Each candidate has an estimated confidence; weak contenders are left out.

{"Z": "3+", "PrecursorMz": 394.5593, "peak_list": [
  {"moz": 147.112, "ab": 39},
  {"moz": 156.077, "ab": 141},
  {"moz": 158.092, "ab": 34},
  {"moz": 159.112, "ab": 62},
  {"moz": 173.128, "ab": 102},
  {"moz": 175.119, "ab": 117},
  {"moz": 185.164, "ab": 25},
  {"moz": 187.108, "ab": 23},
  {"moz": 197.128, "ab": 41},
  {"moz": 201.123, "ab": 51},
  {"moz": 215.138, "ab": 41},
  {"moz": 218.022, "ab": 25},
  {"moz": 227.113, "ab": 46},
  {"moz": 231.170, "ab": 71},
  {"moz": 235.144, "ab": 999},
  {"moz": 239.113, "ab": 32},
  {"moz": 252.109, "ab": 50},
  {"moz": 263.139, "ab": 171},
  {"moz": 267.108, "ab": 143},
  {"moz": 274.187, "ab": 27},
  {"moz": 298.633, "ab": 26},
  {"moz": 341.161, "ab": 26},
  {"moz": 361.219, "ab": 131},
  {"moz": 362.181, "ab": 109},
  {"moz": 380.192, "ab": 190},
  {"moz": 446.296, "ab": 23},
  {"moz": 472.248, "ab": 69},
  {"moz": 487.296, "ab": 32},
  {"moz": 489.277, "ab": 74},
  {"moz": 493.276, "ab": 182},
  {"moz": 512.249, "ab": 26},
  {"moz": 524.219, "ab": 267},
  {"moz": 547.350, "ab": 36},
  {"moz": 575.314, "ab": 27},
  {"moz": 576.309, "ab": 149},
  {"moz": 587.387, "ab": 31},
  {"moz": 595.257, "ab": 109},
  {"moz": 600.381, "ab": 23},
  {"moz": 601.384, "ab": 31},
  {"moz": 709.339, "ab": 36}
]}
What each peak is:
y1: 175.119
y2: 274.187
y3: 361.219
y4: 489.277
y5: 576.309
b2: 267.108
b3: 380.192
b4: 493.276
y1-NH3: 158.092
y4-NH3: 472.248
b3-H2O: 362.181
a2: 239.113
Top candidate: HEILLSQSVR (99%)
Modifications: none
Theoretical neutral mass: 1180.6564 Da
Precursor mass error: -0.3 ppm
Bond coverage: 8 of 9
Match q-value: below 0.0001
Protein: Delta-1-pyrroline-5-carboxylate synthase (ALDH18A1, P54886)
Location: 129-138
Taxon: Homo sapiens

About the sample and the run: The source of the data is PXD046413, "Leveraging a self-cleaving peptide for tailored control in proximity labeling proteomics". The sample derives from Homo sapiens. The sample: material: cells; extract: streptavidin pull-down of biotinylated proteins. Protein digestion was performed with trypsin. Acquisition instrument: Q Exactive HF. The peak lists were processed by MaxQuant, which moves fragments of known charge to their 1+ m/z.